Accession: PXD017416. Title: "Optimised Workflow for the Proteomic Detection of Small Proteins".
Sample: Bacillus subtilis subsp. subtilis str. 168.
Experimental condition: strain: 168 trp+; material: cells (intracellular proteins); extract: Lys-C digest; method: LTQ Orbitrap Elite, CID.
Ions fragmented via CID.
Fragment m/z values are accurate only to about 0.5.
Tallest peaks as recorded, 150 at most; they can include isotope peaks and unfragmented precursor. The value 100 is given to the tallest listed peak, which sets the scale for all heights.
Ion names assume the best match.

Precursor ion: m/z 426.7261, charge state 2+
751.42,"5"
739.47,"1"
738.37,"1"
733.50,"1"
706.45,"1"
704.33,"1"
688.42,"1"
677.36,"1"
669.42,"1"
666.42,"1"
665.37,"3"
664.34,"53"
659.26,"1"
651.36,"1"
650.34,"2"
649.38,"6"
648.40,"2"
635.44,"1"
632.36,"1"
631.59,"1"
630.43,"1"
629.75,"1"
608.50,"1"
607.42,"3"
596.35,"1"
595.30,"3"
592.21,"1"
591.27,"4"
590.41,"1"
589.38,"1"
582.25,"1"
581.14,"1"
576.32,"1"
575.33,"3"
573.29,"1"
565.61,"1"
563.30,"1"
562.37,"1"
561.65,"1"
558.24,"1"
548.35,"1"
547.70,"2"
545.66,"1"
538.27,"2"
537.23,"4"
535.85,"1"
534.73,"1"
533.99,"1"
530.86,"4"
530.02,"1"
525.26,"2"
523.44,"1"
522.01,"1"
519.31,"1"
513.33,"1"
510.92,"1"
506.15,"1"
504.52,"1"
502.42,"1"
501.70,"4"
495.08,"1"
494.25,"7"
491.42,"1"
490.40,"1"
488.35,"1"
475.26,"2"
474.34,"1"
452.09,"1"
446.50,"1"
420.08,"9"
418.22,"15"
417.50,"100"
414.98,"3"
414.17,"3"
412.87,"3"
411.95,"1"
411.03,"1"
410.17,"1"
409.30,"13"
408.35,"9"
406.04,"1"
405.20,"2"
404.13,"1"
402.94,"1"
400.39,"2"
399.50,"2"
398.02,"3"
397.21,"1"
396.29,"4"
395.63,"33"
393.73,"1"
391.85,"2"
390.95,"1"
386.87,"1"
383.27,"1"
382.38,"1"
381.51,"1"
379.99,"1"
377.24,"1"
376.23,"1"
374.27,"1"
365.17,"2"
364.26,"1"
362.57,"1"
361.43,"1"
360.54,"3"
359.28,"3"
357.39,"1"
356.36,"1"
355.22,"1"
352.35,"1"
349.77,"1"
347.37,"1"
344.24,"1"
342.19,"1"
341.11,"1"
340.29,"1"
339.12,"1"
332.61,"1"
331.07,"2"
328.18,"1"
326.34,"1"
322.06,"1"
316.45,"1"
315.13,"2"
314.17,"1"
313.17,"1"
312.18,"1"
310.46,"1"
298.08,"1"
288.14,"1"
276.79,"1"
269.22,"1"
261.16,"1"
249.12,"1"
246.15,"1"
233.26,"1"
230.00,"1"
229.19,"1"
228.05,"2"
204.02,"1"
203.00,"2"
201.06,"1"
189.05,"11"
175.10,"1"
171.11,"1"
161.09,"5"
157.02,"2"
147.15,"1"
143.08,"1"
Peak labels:
494.25  y4
607.42  y5
664.34  y6
751.42  y7
189.05  b2
359.28  b4
161.09  a2
417.50  precursor-H2O(2+)
495.08  y4 13C
608.50  y5 13C
665.37  y6 13C
Interpretation: TSGLEFAK
Assignment confidence: confident
Close rivals: none found
Molecular formula: C38H61N9O13
Intensity explained: 43%
Neutral mass: 851.438 Da
Peptide ends: one end was not made by the enzyme
Stretches of unproven order: E5-K8